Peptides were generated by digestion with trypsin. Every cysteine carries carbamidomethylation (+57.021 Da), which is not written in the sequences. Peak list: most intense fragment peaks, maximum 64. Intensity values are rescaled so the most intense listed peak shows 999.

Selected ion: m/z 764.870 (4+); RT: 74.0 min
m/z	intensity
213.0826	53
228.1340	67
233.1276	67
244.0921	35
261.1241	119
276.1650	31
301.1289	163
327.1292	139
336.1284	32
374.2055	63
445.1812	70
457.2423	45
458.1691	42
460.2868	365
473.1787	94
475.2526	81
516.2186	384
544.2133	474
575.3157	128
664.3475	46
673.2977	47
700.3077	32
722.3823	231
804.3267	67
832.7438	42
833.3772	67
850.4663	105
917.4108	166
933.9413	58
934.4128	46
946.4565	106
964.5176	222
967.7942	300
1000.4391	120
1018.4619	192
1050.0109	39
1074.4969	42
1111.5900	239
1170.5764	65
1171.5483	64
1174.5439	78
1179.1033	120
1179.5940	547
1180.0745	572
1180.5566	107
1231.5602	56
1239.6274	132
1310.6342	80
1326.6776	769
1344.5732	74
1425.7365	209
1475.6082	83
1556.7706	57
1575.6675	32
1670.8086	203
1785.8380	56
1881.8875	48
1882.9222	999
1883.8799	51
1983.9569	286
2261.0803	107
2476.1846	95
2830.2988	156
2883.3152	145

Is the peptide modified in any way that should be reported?
No modifications to list.

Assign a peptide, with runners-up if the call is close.
#1 GVAGDYHPYLTPDNMVSQFNKFDALTR - 0.99

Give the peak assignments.
228.1340 is b3, 233.1276 is internal PY-CO, 244.0921 is internal AGD, 261.1241 is internal PY, 276.1650 is y2, 301.1289 is internal YH, 327.1292 is internal PDN, 374.2055 is internal PYL, 458.1691 is internal PDNM, 460.2868 is y4, 473.1787 is internal GDYH, 475.2526 is internal PYLT, 575.3157 is y5, 700.3077 is b7, 722.3823 is y6, 850.4663 is y7, 964.5176 is y8, 1111.5900 is y9, 1170.5764 is y20-NH3²⁺, 1174.5439 is b11, 1179.1033 is y20²⁺, 1239.6274 is y10, 1326.6776 is y11, 1425.7365 is y12, 1556.7706 is y13, 1670.8086 is y14, 1785.8380 is y15, 1882.9222 is y16, 1983.9569 is y17, 2476.1846 is y21-H2O, 2883.3152 is y25-NH3

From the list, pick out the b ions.
b3, b7 and b11.

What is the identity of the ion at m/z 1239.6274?
Identity of m/z 1239.6274: y10 - the last 10 residues (QFNKFDALTR), charge 1+.

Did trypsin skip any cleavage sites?
Missed cleavages: 1; C-terminal to K21.